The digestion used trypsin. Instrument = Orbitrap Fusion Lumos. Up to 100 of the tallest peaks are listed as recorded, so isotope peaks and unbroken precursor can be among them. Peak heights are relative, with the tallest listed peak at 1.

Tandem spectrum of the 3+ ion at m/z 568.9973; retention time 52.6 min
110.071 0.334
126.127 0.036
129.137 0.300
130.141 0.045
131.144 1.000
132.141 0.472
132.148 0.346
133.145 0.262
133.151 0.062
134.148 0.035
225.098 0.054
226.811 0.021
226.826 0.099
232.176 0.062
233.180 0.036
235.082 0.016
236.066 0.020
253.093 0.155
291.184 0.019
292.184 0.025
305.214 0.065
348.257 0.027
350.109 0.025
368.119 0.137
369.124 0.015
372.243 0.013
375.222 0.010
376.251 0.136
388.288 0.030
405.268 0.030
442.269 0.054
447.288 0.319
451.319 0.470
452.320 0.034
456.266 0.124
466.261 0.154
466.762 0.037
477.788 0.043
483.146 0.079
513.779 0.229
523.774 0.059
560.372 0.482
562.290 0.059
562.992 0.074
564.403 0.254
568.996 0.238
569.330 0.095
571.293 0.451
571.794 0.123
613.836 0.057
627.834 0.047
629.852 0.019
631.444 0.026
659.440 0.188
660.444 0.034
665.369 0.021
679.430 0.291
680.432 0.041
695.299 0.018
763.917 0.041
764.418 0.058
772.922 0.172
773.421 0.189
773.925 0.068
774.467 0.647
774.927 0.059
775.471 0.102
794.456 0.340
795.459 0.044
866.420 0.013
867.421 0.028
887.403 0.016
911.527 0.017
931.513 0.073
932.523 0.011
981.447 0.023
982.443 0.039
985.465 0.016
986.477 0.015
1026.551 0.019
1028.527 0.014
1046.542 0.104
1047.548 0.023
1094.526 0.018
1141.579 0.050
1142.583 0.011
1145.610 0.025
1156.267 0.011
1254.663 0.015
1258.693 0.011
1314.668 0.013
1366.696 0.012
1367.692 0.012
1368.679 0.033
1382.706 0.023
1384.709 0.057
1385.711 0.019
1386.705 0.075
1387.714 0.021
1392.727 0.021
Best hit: [TMTpro]-AALVDHDN[Deamidated]IK[TMTpro]
Match confidence: almost certain
Mods: a TMTpro tag on the N-terminus, deamidation on N8 and a TMTpro tag on K10; Elemental formula: C63[13C]14H127N15[15N]4O23; Theoretical neutral mass: 1703.9703 Da; Precursor mass error: -0.2 ppm; Intensity explained: 85%; Bond coverage: 9 of 9; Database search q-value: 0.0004
Peaks accounted for:
- 451.319: y1 +K[TMTpro]
- 564.403: y2 +I
- 679.430: y3 +N[Deamidated]
- 794.456: y4 +D
- 931.513: y5 +H
- 466.261: y5++
- 1046.542: y6 +D
- 523.774: y6++
- 1145.610: y7 +V
- 1258.693: y8 +L
- 629.852: y8++
- 665.369: y9++ +A
- 376.251: b1 +[TMTpro]-A
- 447.288: b2 +A
- 560.372: b3 +L
- 659.440: b4 +V
- 774.467: b5 +D
- 911.527: b6 +H
- 456.266: b6++
- 1026.551: b7 +D
- 513.779: b7++
- 1141.579: b8 +N[Deamidated]
- 571.293: b8++
- 1254.663: b9 +I
- 627.834: b9++
- 1028.527: y6-H2O
- 562.290: b8-H2O++
- 348.257: a1
- 631.444: a4
- 562.992: parent-H2O+++
- 568.996: parent+++
- 225.098: internal DH-CO
- 253.093: internal DH
- 368.119: internal DHD
- 483.146: internal DHDN[Deamidated]
- 110.071: H immonium
- 305.214: intact tag
- 126.127: reporter
- 129.137: reporter
- 130.141: reporter
- 131.144: reporter
- 132.141: reporter
- 132.148: reporter
- 133.145: reporter
- 133.151: reporter
- 134.148: reporter
- 369.124: internal DHD iso1
- 452.320: y1 iso1
- 466.762: y5++ iso1
- 569.330: parent+++ iso1
- 571.794: b8++ iso1
- 660.444: b4 iso1
- 680.432: y3 iso1
- 775.471: b5 iso1
- 795.459: y4 iso1
- 932.523: y5 iso1
- 1047.548: y6 iso1
- 1142.583: b8 iso1